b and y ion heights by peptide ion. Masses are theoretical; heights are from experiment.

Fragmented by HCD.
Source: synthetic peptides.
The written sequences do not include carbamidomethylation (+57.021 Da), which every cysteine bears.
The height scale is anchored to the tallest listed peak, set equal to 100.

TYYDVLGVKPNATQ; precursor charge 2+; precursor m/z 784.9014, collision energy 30
147.076 -- 49 = y1
248.124 -- 32 = y2
265.118 -- 95 = b2
319.161 -- 10 = y3
428.182 -- 13 = b3
433.204 -- 3 = y4
520.277 -- 2 = b9^2
530.257 -- 100 = y5
543.209 -- 59 = b4
642.277 -- 19 = b5
658.352 -- 71 = y6
755.361 -- 7 = b6
757.420 -- 16 = y7
812.383 -- 8 = b7
814.442 -- 96 = y8
911.451 -- 5 = b8
927.526 -- 68 = y9
1026.594 -- 14 = y10
1141.621 -- 19 = y11
1250.642 -- 2 = b11
1304.684 -- 19 = y12
1321.679 -- 4 = b12
1422.726 -- 4 = b13

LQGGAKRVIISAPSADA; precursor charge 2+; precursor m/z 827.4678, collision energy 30
205.082 -- 6 = y2
242.150 -- 17 = b2
363.151 -- 5 = y4
460.204 -- 100 = y5
531.241 -- 9 = y6
597.870 -- 13 = b12^2
646.396 -- 7 = b13^2
689.912 -- 9 = b14^2
711.426 -- 12 = b7
725.430 -- 17 = b15^2
782.944 -- 36 = b16^2
923.578 -- 14 = b9
1036.663 -- 21 = b10
1123.695 -- 7 = b11
1194.732 -- 57 = b12
1412.786 -- 15 = y15

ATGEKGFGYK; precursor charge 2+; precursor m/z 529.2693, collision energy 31
147.113 -- 57 = y1
173.092 -- 25 = b2
310.176 -- 8 = y2
359.156 -- 7 = b4
367.198 -- 6 = y3
443.227 -- 53 = y8^2
493.751 -- 100 = y9^2
514.266 -- 8 = y4
544.273 -- 4 = b6
571.287 -- 32 = y5
691.341 -- 4 = b7
699.382 -- 29 = y6
748.362 -- 12 = b8
828.425 -- 10 = y7
885.446 -- 69 = y8
911.426 -- 12 = b9
986.494 -- 7 = y9